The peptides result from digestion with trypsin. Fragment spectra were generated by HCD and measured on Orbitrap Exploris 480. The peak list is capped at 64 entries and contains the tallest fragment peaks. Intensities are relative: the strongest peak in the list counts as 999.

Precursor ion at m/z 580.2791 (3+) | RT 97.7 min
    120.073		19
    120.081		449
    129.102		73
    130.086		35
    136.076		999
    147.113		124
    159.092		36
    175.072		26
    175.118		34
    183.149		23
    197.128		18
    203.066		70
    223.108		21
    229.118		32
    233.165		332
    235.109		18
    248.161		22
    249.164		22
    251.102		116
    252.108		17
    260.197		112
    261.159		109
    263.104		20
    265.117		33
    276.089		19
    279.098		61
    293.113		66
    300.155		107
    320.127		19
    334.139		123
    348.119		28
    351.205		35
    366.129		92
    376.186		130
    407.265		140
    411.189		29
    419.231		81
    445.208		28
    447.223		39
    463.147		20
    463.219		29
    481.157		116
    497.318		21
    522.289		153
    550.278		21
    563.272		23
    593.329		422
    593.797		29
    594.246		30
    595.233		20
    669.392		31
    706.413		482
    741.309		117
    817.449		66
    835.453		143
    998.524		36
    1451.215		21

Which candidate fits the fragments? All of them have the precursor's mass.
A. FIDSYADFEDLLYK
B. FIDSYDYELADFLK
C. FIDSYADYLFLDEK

(B)

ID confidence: confident
Fragment annotation: 147.113 = y1; 260.197 = y2; 407.265 = y3; 522.289 = y4; 593.329 = y5; 706.413 = y6; 835.453 = y7; 998.524 = y8; 261.159 = b2; 376.186 = b3; 463.219 = b4; 741.309 = b6; 129.102 = y1-H2O; 130.086 = y1-NH3; 817.449 = y7-H2O; 445.208 = b4-H2O; 233.165 = a2; 175.072 = DS-CO internal; 203.066 = DS internal; 223.108 = SY-CO internal; 229.118 = ID internal; 235.109 = DF-CO internal; 251.102 = SY internal; 263.104 = DF internal; 265.117 = YE-CO internal; 279.098 = YD internal; 293.113 = YE internal; 300.155 = LAD internal; 334.139 = ADF internal; 348.119 = DSY-H2O internal; 366.129 = DSY internal; 447.223 = LADF internal; 481.157 = DSYD internal; 120.081 = imm(F); 136.076 = imm(Y)